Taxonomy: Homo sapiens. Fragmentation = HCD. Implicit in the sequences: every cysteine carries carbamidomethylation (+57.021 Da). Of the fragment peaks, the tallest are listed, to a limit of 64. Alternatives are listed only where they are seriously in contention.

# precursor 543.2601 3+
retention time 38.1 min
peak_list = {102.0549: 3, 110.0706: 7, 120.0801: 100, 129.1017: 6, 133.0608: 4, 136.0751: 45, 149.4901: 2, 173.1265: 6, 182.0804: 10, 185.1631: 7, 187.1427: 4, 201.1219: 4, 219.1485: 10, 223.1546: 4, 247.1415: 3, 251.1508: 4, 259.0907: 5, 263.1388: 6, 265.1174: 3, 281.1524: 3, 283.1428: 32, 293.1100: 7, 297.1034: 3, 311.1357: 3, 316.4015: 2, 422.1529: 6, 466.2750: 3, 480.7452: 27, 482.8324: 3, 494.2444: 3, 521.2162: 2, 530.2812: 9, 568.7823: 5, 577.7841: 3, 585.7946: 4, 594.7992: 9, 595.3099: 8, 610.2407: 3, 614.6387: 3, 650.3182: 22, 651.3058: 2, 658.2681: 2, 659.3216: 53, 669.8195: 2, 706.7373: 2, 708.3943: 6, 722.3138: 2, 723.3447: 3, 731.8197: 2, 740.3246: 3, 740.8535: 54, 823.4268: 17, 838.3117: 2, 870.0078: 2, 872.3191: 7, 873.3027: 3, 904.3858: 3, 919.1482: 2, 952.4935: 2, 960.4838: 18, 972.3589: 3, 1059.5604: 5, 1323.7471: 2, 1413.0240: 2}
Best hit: FYEEVHDLERKY, probable, 90%
Error: -5.7 ppm
Bond coverage: 9 of 11
Order taken from the database: L8-E9, R10-K11
Fragment matches:
y1: 182.08
y3: 466.28
y5: 708.39
y6: 823.43
y7: 960.48
y7(2+): 480.75
y8: 1059.56
y8(2+): 530.28
y9(2+): 594.80
y10(2+): 659.32
y11(2+): 740.85
b2: 311.14
y9-H2O(2+): 585.79
y10-H2O(2+): 650.32
a2: 283.14
int EE: 259.09
int YE-CO: 265.12
int YE: 293.11
int YEE: 422.15
Imm-E: 102.05
Imm-H: 110.07
Imm-F: 120.08
Imm-Y: 136.08